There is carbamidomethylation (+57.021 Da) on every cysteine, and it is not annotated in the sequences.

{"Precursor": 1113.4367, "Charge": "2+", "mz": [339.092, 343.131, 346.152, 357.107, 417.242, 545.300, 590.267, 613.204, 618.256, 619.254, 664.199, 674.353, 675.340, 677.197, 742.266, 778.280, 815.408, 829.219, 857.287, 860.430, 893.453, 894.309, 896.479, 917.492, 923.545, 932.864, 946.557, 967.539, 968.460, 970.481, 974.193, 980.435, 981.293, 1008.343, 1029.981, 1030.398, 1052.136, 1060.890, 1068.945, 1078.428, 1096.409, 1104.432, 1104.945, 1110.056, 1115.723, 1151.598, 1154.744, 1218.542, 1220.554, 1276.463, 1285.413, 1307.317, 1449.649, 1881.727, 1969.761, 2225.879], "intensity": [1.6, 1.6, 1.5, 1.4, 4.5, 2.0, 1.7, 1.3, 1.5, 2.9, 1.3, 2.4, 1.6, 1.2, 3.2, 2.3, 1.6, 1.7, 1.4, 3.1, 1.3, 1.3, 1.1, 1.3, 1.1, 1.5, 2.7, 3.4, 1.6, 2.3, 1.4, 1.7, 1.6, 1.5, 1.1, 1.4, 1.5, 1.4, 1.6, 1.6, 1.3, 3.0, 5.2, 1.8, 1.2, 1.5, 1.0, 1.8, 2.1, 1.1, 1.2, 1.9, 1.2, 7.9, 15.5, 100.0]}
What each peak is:
mz,ion
417.242,y3+
545.300,y4+
618.256,b6+
674.353,y5+
778.280,b7+
860.430,y6+
932.864,y16-NH3++
1008.343,b9+
1104.432,p-H2O++
1104.945,p-NH3++
1218.542,y10+
1881.727,y16+
2225.879,p+
Candidate sequences:
* AWSTGDCDN[+0.9840]GGDEWEQEIR, probability 0.80
Neutral mass: 2224.859 Da

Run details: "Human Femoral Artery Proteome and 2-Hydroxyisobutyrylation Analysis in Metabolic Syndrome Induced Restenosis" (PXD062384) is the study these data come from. The sample comes from Homo sapiens. Protein digestion was performed with trypsin. The data come from timsTOF Pro. Note that fragments of known charge are reported as if singly charged.